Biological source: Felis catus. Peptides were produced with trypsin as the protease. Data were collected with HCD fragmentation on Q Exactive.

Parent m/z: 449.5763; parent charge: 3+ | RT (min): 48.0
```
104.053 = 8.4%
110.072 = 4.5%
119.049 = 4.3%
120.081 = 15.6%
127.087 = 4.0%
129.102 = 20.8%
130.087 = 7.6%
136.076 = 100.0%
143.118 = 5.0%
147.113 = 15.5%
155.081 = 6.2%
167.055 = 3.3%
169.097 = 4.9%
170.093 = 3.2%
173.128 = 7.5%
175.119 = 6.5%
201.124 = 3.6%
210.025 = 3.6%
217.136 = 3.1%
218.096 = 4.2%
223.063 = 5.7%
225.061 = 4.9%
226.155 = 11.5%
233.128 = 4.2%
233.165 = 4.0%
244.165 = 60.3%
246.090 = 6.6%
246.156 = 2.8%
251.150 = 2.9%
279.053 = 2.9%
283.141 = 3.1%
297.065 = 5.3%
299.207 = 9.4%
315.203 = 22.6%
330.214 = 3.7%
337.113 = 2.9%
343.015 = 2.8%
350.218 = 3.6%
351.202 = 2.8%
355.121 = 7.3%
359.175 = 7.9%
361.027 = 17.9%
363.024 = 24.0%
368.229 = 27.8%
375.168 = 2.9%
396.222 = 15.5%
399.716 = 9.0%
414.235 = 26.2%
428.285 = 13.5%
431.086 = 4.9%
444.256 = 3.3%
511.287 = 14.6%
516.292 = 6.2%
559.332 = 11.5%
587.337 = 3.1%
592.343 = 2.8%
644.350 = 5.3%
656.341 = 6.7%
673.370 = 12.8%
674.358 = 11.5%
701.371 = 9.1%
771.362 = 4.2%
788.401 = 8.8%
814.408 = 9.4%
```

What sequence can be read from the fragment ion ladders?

The precursor sits at m/z 449.5763 with charge 3+, so the neutral mass is 1345.707 Da.

Beginning at water plus a proton (19.018), read the y ions from the C-terminus:
y1 147.113: +128.095 = K
y2 244.165: +97.052 = P
y3 315.203: +71.038 = A
y4 428.285: +113.082 = L/I
y5 559.332: +131.047 = M
y6 673.370: +114.038 = N
Delta (MH+ - last y): 673.34 = a gap of unknown composition

The b ions, taken from the N-terminus, build up from a proton (1.007):
b 299.207: +298.200 = a gap of unknown composition
b 414.235: +115.028 = D
b 511.287: +97.052 = P
b 788.401: +277.114 = a mass that would fit N + Y

Between the cleavages of b 511.287 and y 673.370, by the precursor mass: 163.06 = Y

Sequence with mass gaps: [298.200 Da]DPYNMLAPK. Leu and Ile weigh the same, so both are written L.

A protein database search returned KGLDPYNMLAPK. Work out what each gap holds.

- KGL: calculated 298.200, observed 298.200
The whole peptide comes to 1345.706 Da, against 1345.707 measured.

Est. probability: 0.99
Peaks accounted for:
- Imm-M, 104.053
- y1-H2O, 129.102
- y1-NH3, 130.087
- Imm-Y, 136.076
- y1, 147.113
- b2-NH3, 169.097
- NM-CO internal, 218.096
- y2-H2O, 226.155
- y2, 244.165
- NM internal, 246.090
- b3, 299.207
- y3, 315.203
- NML internal, 359.175
- PYN internal, 375.168
- b4-H2O, 396.222
- b4, 414.235
- y4, 428.285
- b5, 511.287
- y5, 559.332
- b6-H2O, 656.341
- y6, 673.370
- b7-NH3, 771.362
- b7, 788.401